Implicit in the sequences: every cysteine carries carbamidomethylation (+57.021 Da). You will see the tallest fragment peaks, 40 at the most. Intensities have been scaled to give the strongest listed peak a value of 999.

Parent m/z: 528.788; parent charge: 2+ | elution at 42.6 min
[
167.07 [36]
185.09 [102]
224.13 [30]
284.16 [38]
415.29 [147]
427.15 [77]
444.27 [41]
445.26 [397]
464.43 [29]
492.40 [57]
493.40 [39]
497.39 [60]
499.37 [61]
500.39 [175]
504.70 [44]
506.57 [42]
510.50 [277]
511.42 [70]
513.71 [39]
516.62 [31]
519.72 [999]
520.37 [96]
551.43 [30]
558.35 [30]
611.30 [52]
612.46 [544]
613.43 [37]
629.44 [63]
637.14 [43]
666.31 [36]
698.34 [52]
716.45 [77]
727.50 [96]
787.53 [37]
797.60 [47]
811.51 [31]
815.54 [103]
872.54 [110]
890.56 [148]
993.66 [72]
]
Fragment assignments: y1 185.09 | y5 499.37 | y6 612.46 | y7 727.50 | y8 890.56 | b3 445.26 | b4 558.35 | b5 629.44 | b6 716.45 | b7 815.54 | b8 872.54 | y2-H2O 224.13 | b6-H2O 698.34 | b7-H2O 797.60 | a7 787.53 | precursor-H2O 2+ 519.72 | y6 M+1 613.43
Ranking:
  R[Label:13C(6)15N(4)]YDLASVGR[Label:13C(6)15N(4)]	near certain
Calculated monoisotopic mass: 1055.5627 Da
Intensity explained: 65%
Cleavages seen: 8 of 8
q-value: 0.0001
Protein: DNA-directed RNA polymerase subunit beta (rpoB, A6QEJ4)
Location: 264-272

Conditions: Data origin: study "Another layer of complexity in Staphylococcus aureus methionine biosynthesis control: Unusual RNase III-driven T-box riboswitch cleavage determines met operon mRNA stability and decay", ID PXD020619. The sample was taken from Staphylococcus aureus subsp. aureus str. Newman. The protein sample was treated with trypsin for digestion. Fragmentation: CID. The fragment scans are low resolution (about ±0.5 m/z).